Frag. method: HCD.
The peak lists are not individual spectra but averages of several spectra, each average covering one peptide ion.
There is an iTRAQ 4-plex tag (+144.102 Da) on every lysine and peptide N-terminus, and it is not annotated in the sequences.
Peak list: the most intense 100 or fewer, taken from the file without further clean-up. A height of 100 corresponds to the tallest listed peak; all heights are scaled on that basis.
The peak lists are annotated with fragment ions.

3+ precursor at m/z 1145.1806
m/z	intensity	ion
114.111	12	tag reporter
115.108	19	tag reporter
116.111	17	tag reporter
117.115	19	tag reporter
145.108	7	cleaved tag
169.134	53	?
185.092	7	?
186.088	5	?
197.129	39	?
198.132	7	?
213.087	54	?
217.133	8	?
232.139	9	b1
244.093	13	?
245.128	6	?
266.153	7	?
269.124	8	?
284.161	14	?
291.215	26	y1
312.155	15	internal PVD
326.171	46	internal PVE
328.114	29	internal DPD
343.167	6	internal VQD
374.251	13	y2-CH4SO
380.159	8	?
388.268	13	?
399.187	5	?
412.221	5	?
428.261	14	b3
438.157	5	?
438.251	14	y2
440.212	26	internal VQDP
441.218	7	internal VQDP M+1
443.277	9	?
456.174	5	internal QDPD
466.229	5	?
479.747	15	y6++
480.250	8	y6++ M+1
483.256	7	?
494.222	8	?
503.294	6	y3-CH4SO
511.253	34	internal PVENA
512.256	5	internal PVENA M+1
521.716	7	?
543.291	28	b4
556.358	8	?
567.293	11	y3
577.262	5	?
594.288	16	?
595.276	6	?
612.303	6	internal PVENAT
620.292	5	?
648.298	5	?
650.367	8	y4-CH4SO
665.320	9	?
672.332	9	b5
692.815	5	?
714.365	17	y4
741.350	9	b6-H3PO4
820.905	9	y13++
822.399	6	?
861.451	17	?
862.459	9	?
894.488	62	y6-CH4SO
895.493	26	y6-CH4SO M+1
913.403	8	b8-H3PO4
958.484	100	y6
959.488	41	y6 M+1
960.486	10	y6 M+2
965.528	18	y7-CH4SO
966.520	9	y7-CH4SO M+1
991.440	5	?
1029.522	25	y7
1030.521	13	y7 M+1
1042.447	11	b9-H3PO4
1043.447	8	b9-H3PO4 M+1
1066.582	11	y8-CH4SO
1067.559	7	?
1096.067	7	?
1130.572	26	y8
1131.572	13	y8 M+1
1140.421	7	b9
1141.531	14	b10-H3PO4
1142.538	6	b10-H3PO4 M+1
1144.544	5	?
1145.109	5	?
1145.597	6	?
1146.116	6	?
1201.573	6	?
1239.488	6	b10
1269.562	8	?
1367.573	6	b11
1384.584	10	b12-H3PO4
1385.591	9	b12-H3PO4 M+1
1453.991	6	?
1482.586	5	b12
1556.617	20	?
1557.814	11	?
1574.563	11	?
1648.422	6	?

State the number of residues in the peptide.
28 residues.

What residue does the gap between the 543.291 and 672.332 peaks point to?
The peaks are 129.041 apart, matching glutamate (E) with residue mass 129.043.

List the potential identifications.
SPVDES[Phospho]GDEVQDPDVPVENATAPFFEM[Oxidation]K, almost certain

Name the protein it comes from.
Palladin (Palld, Q9ET54), residues 1004 to 1031.

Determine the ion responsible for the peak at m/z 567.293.
You are looking at y3 at m/z 567.293, which corresponds to the last 3 residues (EMK), charge 1+.

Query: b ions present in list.
b1, b3, b4, b5, b9, b10, b11 and b12.